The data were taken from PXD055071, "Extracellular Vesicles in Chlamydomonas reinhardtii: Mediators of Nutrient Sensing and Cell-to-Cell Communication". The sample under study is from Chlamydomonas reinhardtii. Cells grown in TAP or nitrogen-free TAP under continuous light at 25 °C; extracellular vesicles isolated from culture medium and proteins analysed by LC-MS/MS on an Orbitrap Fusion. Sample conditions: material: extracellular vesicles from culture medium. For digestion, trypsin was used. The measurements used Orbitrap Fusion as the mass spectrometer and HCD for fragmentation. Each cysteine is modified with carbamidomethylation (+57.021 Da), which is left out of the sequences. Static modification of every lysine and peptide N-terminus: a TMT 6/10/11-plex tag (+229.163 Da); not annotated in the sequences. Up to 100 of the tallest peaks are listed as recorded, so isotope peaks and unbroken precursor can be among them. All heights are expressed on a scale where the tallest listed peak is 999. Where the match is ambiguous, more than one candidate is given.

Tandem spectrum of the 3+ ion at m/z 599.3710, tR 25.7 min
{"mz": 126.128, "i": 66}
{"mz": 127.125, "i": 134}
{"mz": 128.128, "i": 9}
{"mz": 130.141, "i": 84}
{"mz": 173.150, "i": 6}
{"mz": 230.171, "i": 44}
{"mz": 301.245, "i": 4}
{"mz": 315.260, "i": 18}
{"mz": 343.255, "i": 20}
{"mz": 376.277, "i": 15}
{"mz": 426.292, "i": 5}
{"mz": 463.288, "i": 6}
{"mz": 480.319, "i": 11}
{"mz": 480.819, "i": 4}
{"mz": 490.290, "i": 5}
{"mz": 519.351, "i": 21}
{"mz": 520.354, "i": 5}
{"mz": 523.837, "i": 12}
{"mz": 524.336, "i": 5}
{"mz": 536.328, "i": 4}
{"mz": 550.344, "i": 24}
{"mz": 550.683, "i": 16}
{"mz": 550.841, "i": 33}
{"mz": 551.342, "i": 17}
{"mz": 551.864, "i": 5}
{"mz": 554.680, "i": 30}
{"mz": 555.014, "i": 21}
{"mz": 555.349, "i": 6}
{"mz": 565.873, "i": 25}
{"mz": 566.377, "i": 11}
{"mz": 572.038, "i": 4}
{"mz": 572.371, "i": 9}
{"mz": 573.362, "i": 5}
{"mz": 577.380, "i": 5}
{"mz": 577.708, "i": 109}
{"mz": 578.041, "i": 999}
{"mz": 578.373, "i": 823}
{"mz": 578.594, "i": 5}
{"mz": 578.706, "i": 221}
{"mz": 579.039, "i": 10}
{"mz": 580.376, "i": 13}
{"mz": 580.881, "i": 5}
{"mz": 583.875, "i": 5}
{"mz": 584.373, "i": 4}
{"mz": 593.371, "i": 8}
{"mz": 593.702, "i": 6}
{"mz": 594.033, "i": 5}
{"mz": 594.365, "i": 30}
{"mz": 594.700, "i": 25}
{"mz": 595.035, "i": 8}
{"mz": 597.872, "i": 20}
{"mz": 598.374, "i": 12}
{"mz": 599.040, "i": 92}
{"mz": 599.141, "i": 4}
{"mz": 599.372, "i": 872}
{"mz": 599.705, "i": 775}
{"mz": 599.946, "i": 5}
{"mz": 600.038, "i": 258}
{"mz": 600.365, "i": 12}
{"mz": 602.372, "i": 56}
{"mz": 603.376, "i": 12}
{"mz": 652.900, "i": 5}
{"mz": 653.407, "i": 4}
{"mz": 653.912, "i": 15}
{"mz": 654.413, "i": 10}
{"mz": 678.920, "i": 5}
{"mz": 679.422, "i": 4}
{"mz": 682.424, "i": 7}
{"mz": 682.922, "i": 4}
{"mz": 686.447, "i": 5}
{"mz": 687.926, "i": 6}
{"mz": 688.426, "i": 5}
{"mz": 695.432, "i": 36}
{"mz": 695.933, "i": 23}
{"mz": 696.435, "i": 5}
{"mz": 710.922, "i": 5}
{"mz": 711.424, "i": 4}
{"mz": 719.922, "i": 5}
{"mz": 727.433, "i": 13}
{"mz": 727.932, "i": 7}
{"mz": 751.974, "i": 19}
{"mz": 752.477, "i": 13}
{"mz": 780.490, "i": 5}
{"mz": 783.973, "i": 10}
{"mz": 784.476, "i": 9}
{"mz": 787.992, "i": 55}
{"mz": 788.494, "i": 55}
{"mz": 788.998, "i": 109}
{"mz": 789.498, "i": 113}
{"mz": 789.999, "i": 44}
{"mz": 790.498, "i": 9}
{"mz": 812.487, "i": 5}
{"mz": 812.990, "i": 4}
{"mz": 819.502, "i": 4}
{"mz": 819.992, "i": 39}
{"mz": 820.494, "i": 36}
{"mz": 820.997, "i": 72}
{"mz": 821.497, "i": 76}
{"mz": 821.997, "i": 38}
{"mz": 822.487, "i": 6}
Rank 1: LM(ox)FLSKPEK, strong
Mods: oxidation on M2 | Molecular formula: C75[13C]12H145N14[15N]3O20S | Calculated monoisotopic mass: 1795.0886 Da | Precursor error: +1.4 ppm | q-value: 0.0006 | Organism: Chlamydomonas reinhardtii
Annotation: p-64^3 578.041; p^3 599.372; p-64^3 isotope 578.373; p^3 isotope 599.705; p^3 2nd isotope 600.038; p-64^3 2nd isotope 578.706; reporter ion 127.125; reporter ion 130.141; reporter ion 126.128; y3 602.372; tag ion 230.171; y8-64^2 695.432; y8-64^2 isotope 695.933; b1 343.255; a1 315.260; y7^2 653.912; y1 376.277; y8^2 727.433; y6^2 580.376; y5^2 523.837; y3 isotope 603.376; y4^2 480.319; p-64^3 3rd isotope 579.039; y7^2 isotope 654.413; reporter ion 128.128; p-18^3 593.371; y8^2 isotope 727.932; p-18^3 isotope 593.702; b2-64 426.292; b8^2 710.922; y5^2 isotope 524.336; p-18^3 2nd isotope 594.033; y6^2 isotope 580.881; b3-64 573.362; y8-64^2 2nd isotope 696.435; b2 490.290; b4-64 686.447; b8^2 isotope 711.424; y4^2 isotope 480.819